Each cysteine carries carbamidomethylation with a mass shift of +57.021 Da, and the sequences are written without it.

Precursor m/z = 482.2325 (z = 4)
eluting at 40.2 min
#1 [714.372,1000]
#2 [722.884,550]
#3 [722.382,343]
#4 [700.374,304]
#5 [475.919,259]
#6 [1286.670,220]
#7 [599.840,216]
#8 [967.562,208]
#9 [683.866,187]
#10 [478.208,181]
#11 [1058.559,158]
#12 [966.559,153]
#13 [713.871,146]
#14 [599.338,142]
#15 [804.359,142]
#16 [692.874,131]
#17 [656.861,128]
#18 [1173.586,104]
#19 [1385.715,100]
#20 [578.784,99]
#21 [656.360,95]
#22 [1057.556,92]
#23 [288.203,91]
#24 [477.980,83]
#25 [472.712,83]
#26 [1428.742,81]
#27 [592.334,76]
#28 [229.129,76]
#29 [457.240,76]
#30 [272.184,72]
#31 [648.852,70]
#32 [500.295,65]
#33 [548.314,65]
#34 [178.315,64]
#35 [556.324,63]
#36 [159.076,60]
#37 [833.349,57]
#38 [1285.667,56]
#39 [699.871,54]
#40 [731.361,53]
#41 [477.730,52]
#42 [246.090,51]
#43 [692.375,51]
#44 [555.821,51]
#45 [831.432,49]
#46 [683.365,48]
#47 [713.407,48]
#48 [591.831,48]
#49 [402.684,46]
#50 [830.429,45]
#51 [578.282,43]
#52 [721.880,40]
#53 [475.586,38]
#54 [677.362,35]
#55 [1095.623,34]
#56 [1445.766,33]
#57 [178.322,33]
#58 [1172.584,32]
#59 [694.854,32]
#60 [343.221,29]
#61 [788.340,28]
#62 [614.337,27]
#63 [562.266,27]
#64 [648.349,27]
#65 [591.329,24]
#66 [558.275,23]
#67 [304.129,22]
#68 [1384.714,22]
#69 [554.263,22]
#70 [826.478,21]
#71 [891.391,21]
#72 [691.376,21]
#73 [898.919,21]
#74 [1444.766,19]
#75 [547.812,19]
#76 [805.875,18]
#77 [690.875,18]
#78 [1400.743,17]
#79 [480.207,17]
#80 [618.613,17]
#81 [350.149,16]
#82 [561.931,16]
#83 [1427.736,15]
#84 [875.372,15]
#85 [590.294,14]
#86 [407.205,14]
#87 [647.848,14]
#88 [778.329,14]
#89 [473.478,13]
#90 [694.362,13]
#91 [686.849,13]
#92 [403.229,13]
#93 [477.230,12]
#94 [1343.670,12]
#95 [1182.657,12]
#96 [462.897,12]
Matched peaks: 477.98 is precursor-NH3^4+ | 477.73 is precursor-H2O^4+ | 562.27 is y15^3+ isotope | 898.92 is y16^2+ | 805.88 is z14^2+ | 561.93 is y15^3+ | 590.29 is y10-NH3^2+ | 778.33 is c14^2+
Proposed sequence: ELGDGEEGHNEIEELKK
Certainty: strong
Modified residues: none; Elemental formula: C80H128N22O33; Explained intensity: 3%; Bond coverage: 4 of 16; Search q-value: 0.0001; Precursor neutral mass: 1924.901 Da

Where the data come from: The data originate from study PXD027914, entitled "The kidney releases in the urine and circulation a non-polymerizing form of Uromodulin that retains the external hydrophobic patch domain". Conditions of this sample: organism: Homo sapiens; method: Orbitrap Fusion Lumos, trypsin digest, EThcD. Cleavage enzyme: trypsin. Acquired with EThcD fragmentation.